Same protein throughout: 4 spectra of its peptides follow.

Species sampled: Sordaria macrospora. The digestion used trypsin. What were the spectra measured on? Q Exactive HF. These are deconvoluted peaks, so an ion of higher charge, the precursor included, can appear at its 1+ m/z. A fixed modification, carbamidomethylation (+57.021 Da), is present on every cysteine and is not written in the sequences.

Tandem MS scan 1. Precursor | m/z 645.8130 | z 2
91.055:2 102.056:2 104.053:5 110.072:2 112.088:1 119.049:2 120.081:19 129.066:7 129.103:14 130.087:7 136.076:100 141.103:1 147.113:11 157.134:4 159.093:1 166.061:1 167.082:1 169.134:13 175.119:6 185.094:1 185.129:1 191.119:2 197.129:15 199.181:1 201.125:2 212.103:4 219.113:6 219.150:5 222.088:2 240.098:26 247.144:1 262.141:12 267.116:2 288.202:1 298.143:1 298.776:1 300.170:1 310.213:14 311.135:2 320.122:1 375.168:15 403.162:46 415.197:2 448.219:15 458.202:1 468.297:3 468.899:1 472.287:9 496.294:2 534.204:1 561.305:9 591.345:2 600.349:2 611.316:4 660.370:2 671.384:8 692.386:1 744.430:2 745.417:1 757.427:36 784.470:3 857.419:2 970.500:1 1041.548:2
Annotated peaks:
147.113  y1 +K
262.141  y2 +D
448.219  y3 +W
561.305  y4 +L
660.370  y5 +V
757.427  y6 +P
240.098  b2 +[Gln->pyro-Glu]-QQ
403.162  b3 +Y
534.204  b4 +M
129.103  y1-H2O
130.087  y1-NH3
222.088  b2-H2O
212.103  a2
375.168  a3
169.134  internal-PV-CO
197.129  internal-PV
300.170  internal-LW
310.213  internal-PVL
415.197  internal-LWD
496.294  internal-PVLW
611.316  internal-PVLWD
104.053  Imm-M
136.076  Imm-Y
159.093  Imm-W
Best candidate: [Gln->pyro-Glu]-QQYMPVLWDK
Confidence in the match: 99%
Next best: none found

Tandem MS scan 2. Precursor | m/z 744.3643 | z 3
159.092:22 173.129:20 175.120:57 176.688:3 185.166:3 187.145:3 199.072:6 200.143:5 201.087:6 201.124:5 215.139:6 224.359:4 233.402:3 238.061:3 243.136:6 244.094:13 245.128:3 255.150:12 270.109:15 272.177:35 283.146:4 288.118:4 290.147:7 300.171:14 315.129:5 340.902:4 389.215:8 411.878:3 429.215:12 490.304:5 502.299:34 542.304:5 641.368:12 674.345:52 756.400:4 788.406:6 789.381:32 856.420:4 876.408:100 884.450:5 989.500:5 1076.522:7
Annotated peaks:
175.120  y1 +R
290.147  y2 +D
389.215  y3 +V
502.299  y4 +L
674.345  y6 +GD
789.381  y7 +D
876.408  y8 +S
989.500  y9 +I
1076.522  y10 +S
300.171  b2 +WL
429.215  b3 +E
542.304  b4 +L
641.368  b5 +V
756.400  b6 +D
884.450  b7 +Q
243.136  y4-NH3++
272.177  a2
173.129  internal-SI-CO
201.087  internal-AE
201.124  internal-SI
244.094  internal-DQ
270.109  internal-AES-H2O
288.118  internal-AES
315.129  internal-DQA
159.092  Imm-W
Best candidate: WLELVDQAAESISDGDLVDR
Confidence in the match: 99%
Next best: none found

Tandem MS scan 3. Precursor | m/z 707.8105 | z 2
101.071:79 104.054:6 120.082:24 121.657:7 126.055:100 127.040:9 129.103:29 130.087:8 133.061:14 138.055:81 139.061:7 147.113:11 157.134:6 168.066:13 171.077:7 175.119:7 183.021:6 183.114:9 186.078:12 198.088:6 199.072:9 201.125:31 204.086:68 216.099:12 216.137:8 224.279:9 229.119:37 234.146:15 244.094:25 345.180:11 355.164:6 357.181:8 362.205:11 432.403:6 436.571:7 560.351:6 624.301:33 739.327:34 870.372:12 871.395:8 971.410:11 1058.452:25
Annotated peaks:
147.113  y1 +K
234.146  y2 +S
362.205  y3 +Q
624.301  y5 +FD
739.327  y6 +D
870.372  y7 +M
1058.452  y9 +ST
229.119  b2 +LD
357.181  b3 +Q
129.103  y1-H2O
130.087  y1-NH3
216.137  y2-H2O
345.180  y3-NH3
201.125  a2
101.071  Imm-Q
104.054  Imm-M
120.082  Imm-F
Best candidate: LDQSTMDFDQSK
Confidence in the match: 99%
Next best: none found

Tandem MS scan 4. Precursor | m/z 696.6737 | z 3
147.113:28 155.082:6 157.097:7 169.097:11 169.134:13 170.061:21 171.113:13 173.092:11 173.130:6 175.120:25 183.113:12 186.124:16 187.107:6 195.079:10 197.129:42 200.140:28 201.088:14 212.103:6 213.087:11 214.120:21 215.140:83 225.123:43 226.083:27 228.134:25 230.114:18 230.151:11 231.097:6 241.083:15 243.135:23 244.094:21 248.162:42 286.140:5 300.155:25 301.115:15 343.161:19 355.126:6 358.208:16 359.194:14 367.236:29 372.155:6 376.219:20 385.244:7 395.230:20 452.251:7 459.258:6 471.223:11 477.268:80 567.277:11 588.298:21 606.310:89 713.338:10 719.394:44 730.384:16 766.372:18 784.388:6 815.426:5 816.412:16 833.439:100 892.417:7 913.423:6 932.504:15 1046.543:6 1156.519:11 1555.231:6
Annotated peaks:
147.113  y1 +K
248.162  y2 +T
376.219  y3 +Q
477.268  y4 +T
606.310  y5 +E
719.394  y6 +I
833.439  y7 +N
932.504  y8 +V
1046.543  y9 +N
588.298  y10++ +E
243.135  b2 +EL
300.155  b3 +G
713.338  b7
784.388  b8 +A
913.423  b9 +E
1156.519  b11 +EN
230.151  y2-H2O
358.208  y3-H2O
359.194  y3-NH3
459.258  y4-H2O
815.426  y7-H2O
816.412  y7-NH3
225.123  b2-H2O
395.230  b4-H2O
452.251  b5-H2O
567.277  b6-H2O
766.372  b8-H2O
215.140  a2
171.113  internal-LG
173.092  internal-AE-CO
186.124  internal-NV-CO
200.140  internal-NI-CO
201.088  internal-AE
212.103  internal-TQ-H2O
213.087  internal-ET-H2O
214.120  internal-NV
228.134  internal-NI
230.114  internal-TQ
231.097  internal-ET
244.094  internal-DQ
286.140  internal-LGD
301.115  internal-GDQ
343.161  internal-ENV
372.155  internal-GDQA
Best candidate: ELGLGDQAEENVNIETQTK
Confidence in the match: 99%
Next best: none found

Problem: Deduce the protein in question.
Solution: Replication factor C subunit 1 (SMACR_06758, A0A8S8ZRS9).

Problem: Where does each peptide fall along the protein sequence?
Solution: LDQSTMDFDQSK (708-719), WLELVDQAAESISDGDLVDR (798-817), QQYMPVLWDK (891-900), ELGLGDQAEENVNIETQTK (935-953).

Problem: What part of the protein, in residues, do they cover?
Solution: Residue count: 61 covered of 959 total (6%).